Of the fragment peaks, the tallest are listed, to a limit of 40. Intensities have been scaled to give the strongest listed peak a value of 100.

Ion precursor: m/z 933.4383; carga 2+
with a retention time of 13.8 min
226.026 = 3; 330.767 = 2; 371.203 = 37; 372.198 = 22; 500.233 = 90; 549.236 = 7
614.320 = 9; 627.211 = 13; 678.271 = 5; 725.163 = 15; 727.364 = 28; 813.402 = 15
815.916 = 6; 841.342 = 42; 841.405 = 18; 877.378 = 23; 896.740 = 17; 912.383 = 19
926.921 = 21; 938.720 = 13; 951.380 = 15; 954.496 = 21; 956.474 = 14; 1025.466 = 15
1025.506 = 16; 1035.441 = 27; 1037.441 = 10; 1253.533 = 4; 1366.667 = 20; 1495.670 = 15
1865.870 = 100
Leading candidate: (cam)-IAEEINNIAYEMENR
ID confidence: more likely than not
Measured neutral mass: 1864.862 Da
Matched peaks: 500.233 (b4); 549.236 (y4); 678.271 (y5); 727.364 (b6); 813.402 (a7); 841.342 (y6); 841.405 (b7); 912.383 (y7); 954.496 (b8); 1025.466 (y8); 1025.506 (b9); 1253.533 (y10); 1366.667 (y11); 1495.670 (y12); 1865.870 (p)

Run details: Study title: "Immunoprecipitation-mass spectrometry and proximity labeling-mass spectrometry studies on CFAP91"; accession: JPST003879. The sample originates from Mus musculus. Conditions of this sample: method: nanoLC-MS/MS, timsTOF Pro. Enzyme used for proteolysis: trypsin.